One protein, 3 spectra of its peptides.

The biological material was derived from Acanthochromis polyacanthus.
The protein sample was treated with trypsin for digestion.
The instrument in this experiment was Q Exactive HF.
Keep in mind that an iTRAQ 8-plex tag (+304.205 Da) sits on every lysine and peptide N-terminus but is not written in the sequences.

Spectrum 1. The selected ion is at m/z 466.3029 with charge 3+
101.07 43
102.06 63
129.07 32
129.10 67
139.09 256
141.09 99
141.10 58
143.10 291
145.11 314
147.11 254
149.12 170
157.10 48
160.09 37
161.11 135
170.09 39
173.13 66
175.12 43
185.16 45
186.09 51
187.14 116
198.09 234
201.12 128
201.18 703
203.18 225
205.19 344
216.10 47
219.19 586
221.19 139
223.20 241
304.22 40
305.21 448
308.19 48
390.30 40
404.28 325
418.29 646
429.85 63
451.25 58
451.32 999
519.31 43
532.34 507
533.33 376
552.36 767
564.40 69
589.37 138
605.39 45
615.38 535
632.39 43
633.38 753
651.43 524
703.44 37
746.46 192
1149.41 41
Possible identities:
1. INTIVTK: very high
Peak labels: y1 (451.32); y2 (552.36); b3 (633.38); b1 (418.29); b3-H2O (615.38); y3 (651.43); b2 (532.34); cleaved tag (305.21); int. NT-H2O (198.09); b4 (746.46); int. VT (201.12); int. VT-CO (173.13); int. NT (216.10); a3 (605.39); a1 (390.30)

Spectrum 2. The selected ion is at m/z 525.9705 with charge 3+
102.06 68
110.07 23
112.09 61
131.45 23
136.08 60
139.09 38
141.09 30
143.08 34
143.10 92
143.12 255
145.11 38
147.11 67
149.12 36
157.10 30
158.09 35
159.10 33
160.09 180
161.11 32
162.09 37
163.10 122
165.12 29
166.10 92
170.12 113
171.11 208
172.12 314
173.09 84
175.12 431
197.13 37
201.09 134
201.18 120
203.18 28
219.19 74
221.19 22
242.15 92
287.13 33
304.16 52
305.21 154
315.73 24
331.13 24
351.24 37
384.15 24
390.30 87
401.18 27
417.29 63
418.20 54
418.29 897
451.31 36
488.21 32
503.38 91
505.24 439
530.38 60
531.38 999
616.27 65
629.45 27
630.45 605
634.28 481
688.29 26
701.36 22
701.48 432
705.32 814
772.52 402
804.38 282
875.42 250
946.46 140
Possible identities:
1. LIVAAVAESNER: very high
Peak labels: b2 (531.38); b1 (418.29); y6 (705.32); b3 (630.45); y5 (634.28); y4 (505.24); b4 (701.48); y1 (175.12); b5 (772.52); y7 (804.38); y8 (875.42); y9 (946.46); int. AE (201.09); int. VAA (242.15); a2 (503.38); a1 (390.30); int. AE-CO (173.09); Imm-E (102.06); y5-H2O (616.27); Imm-R-NH3 (112.09); y3 (418.20); y2 (304.16); y1-NH3 (158.09); int. AA (143.08); y2-NH3 (287.13); y4-NH3 (488.21); y3-NH3 (401.18); y6-NH3 (688.29); int. ESN (331.13)

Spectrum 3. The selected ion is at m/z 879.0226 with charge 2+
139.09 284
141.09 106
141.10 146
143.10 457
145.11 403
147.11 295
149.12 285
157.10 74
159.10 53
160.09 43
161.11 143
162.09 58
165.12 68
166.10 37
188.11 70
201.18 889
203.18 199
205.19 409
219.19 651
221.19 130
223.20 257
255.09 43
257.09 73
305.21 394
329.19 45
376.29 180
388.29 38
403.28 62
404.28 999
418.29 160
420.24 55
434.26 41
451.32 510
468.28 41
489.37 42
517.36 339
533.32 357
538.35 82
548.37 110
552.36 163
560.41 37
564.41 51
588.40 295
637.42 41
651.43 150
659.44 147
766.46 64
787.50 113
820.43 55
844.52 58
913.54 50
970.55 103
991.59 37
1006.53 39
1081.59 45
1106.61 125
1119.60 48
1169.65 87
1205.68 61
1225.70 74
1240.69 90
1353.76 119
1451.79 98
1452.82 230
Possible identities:
1. VLAAQGFDVTK: very high
Peak labels: b1 (404.28); y1 (451.32); cleaved tag (305.21); b2 (517.36); b3 (588.40); a1 (376.29); y2 (552.36); y3 (651.43); b4 (659.44); b8 (1106.61); y10 (1353.76); b5 (787.50); y6 (970.55); y9 (1240.69); y8 (1169.65); y4 (766.46); b9 (1205.68); b6 (844.52); y5 (913.54); y7-NH3 (1081.59); a2 (489.37); b7 (991.59); a3 (560.41)

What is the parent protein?
H15 domain-containing protein (A0A3Q1GQK3).

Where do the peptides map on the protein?
LIVAAVAESNER (35-46), VLAAQGFDVTK (57-67), INTIVTK (72-78).

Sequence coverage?
The covered part amounts to 30 of 158 residues (19%).